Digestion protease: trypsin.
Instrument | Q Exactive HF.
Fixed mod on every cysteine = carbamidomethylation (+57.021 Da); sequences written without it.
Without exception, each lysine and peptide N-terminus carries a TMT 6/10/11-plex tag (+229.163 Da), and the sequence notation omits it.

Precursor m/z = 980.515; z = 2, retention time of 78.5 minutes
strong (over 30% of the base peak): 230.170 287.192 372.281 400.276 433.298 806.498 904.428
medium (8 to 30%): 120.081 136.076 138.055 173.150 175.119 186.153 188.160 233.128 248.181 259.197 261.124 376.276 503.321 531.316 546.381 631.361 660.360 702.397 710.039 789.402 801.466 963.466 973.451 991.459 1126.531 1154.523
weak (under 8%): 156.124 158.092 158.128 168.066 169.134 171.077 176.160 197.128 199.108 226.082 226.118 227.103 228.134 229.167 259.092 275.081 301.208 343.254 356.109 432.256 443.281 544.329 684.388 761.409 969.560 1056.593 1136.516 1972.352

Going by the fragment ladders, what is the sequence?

Neutral mass 1959.015 Da (precursor m/z 980.515, 2+).

With water plus a proton (19.018) as the starting point, the y ladder from the C-terminus reads:
y1 376.276: +357.258 = K(+229.16)
y2 433.298: +57.022 = G
y3 546.381: +113.083 = L/I
y5 806.498: +260.117 = a gap that could be L/I + M(+15.99), or P + Y
y6 969.560: +163.062 = Y
y7 1056.593: +87.033 = S
Beyond the last y ion, up to the whole peptide (MH+): 903.43 = a gap (residues unknown)

b series, N-terminal end first, starting from the mass of a proton (1.007):
b1 287.192: +286.185 = G with the terminal +229.16
b2 400.276: +113.084 = L/I
b3 531.316: +131.040 = M
b4 660.360: +129.044 = E
b5 789.402: +129.042 = E
b6 904.428: +115.026 = D
b7 991.459: +87.031 = S
b8 1154.523: +163.064 = Y

So far the sequence reads GLMEEDSY<gap 260.117>LGK, with masses in place of the unread parts. L stands for leucine or isoleucine, which have the same mass.

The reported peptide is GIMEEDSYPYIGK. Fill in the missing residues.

The gap of 260.117 is PY, calculated 260.116.
Its calculated mass is 1959.007 Da, and the precursor gives 1959.015.

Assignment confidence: 99%
Fragment annotation: 230.170 [intact tag]; 806.498 [y5]; 904.428 [b6]; 433.298 [y2]; 287.192 [b1]; 372.281 [a2]; 400.276 [b2]; 991.459 [b7]; 660.360 [b4]; 376.276 [y1]; 531.316 [b3]; 1126.531 [a8]; 136.076 [imm Y]; 546.381 [y3]; 1154.523 [b8]; 963.466 [a7]; 789.402 [b5]; 259.197 [a1]; 503.321 [a3]; 233.128 [internal YP-CO]; 261.124 [internal YP]; 973.451 [b7-H2O]; 969.560 [y6]; 761.409 [a5]; 1136.516 [b8-H2O]; 1056.593 [y7]; 259.092 [internal EE]